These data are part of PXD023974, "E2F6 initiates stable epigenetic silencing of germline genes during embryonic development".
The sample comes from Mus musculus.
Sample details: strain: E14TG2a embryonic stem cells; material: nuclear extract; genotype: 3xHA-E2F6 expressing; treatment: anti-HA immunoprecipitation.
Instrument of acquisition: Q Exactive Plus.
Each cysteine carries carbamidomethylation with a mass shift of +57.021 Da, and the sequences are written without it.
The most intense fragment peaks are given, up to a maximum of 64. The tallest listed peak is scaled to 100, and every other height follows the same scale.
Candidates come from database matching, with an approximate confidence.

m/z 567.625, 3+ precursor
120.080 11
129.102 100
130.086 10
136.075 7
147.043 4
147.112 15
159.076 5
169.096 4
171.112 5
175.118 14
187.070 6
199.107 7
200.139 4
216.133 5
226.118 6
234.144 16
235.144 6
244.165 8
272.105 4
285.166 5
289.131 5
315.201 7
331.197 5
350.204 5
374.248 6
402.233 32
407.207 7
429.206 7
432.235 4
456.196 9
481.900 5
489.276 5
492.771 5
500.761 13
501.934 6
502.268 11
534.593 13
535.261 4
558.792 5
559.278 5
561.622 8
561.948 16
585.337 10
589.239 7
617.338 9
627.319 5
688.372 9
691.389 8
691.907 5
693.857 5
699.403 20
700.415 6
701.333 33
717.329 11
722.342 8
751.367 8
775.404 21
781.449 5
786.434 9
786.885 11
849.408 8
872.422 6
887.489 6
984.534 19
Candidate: KAGGDCKPTSPSLPASK (very high)
Elemental formula: C71H121N21O25S; Calculated mass: 1699.8563 Da; Intensity explained: 51%; Cleavages seen: 11 of 16; Source protein: Sickle tail protein (Skt, A2AQ25); Species: Mus musculus; Measured neutral mass: 1699.853 Da
Peak annotations: 120.08 = b3-H2O^2+, 129.10 = y1-H2O, 130.09 = y1-NH3, 147.11 = y1, 200.14 = b2, 216.13 = y2-H2O, 234.14 = y2, 235.14 = y2 13C, 350.20 = y7^2+, 402.23 = y4, 429.21 = b5, 492.77 = y10^2+, 561.62 = p-H2O^3+, 561.95 = p-NH3^3+, 589.24 = b6, 699.40 = y7, 700.42 = y7 13C, 717.33 = b7, 751.37 = y15^2+, 786.43 = y8, 786.89 = y16^2+, 887.49 = y9, 984.53 = y10